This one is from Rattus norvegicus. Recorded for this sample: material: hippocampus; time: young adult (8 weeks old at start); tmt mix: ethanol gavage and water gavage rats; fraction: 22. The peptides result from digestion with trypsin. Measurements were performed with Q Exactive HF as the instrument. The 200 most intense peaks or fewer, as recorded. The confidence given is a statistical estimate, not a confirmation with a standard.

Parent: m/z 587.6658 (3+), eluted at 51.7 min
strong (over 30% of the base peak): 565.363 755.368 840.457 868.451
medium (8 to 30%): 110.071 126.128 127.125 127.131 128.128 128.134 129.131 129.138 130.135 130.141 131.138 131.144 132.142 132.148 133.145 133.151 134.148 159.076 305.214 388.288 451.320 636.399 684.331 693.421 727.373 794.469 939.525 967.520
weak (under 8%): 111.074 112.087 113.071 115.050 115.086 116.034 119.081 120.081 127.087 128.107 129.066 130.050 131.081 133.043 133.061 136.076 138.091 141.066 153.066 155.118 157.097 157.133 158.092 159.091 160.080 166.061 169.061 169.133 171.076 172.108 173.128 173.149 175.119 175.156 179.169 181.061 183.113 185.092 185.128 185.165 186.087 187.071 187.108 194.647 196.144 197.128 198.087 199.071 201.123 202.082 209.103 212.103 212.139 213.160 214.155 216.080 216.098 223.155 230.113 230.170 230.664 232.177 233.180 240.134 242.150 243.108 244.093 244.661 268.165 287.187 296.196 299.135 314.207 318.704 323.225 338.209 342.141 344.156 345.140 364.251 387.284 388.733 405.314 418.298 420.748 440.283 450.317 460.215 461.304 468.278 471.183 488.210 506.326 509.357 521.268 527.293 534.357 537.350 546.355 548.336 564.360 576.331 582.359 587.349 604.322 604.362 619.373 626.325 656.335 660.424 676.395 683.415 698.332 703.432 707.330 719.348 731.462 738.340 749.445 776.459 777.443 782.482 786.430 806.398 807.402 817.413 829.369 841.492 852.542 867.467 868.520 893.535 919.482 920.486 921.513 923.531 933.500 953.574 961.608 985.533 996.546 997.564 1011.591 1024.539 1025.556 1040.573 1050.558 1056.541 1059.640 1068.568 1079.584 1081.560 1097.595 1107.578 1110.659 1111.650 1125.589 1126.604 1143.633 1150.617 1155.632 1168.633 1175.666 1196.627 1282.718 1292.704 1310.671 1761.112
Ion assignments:
451.320,y1 +K(+304.21)
565.363,y2 +N
636.399,y3 +A
318.704,y3^2
693.421,y4 +G
794.469,y5 +T
893.535,y6 +V
488.210,b4
684.331,b6 +PV
755.368,b7 +A
868.451,b8 +L
967.520,b9 +V
1068.568,b10 +T
1125.589,b11 +G
1196.627,b12 +A
1310.671,b13 +N
548.336,y2-NH3
619.373,y3-NH3
676.395,y4-NH3
776.459,y5-H2O
777.443,y5-NH3
388.733,y5-H2O^2
1059.640,y8-H2O
199.071,b2-H2O
471.183,b4-NH3
738.340,b7-NH3
1050.558,b10-H2O
1107.578,b11-H2O
460.215,a4
656.335,a6
727.373,a7
840.457,a8
939.525,a9
1040.573,a10
1097.595,a11
1168.633,a12
129.066,internal-GA
131.081,internal-TG-CO
141.066,internal-TG-H2O
157.133,internal-AL-CO
158.092,internal-AN-CO
159.076,internal-TG
169.133,internal-PV-CO
173.128,internal-VT-CO
183.113,internal-VT-H2O
185.128,internal-AL
185.165,internal-LV-CO
186.087,internal-AN
197.128,internal-PV
201.123,internal-VT
212.103,internal-TGA-H2O
213.160,internal-LV
230.113,internal-TGA
243.108,internal-GAN
268.165,internal-PVA
296.196,internal-LVT-H2O
314.207,internal-LVT
344.156,internal-TGAN
112.087,Imm-R-NH3
305.214,cleaved tag
126.128,reporter
127.125,reporter
127.131,reporter
128.128,reporter
128.134,reporter
129.131,reporter
129.138,reporter
130.135,reporter
130.141,reporter
131.138,reporter
131.144,reporter
132.142,reporter
132.148,reporter
133.145,reporter
133.151,reporter
134.148,reporter
160.080,internal-TG M+1
First choice: (+42.01)-SSDRPVALVTGANK(+304.21), 99%
Formula: C69[13C]7H130N20[15N]2O25; Matched intensity: 82%; Cleavages seen: 9 of 13; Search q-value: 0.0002